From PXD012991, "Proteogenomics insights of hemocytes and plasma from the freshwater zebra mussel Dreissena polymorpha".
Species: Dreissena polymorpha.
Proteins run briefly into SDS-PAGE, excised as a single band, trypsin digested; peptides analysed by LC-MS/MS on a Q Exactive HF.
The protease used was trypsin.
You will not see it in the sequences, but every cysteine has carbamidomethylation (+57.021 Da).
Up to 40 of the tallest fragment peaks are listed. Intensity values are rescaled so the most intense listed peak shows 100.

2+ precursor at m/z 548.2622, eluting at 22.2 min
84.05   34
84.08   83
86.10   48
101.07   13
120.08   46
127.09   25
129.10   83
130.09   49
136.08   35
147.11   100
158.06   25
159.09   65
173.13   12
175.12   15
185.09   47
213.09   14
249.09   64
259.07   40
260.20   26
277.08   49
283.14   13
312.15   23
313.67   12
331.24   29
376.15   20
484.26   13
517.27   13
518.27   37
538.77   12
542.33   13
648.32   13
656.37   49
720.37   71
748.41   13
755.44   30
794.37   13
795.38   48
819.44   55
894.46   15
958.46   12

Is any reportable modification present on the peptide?
Reportable modification: yes; oxidation on M1 and oxidation on M5.

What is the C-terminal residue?
K, that is, lysine.

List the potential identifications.
M(ox)EVNM(ox)QALK
Reliability: 0.99

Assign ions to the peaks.
mz,ion
84.05,imm. E-H2O
84.08,imm. K-NH3
86.10,imm. L/I
101.07,imm. Q
129.10,y1-H2O
130.09,y1-NH3
147.11,y1
213.09,b2-CH4SO
249.09,a2
259.07,b2-H2O
260.20,y2
277.08,b2
312.15,b3-CH4SO
331.24,y3
376.15,b3
542.33,y5-CH4SO
656.37,y6-CH4SO
720.37,y6
755.44,y7-CH4SO
819.44,y7

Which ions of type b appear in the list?
b2 and b3.

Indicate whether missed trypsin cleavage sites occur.
Missed sites: 0.

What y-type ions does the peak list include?
y1, y2, y3, y6 and y7.

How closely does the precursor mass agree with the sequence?
Compared with the calculated m/z (548.2623), the error amounts to -0.2 ppm.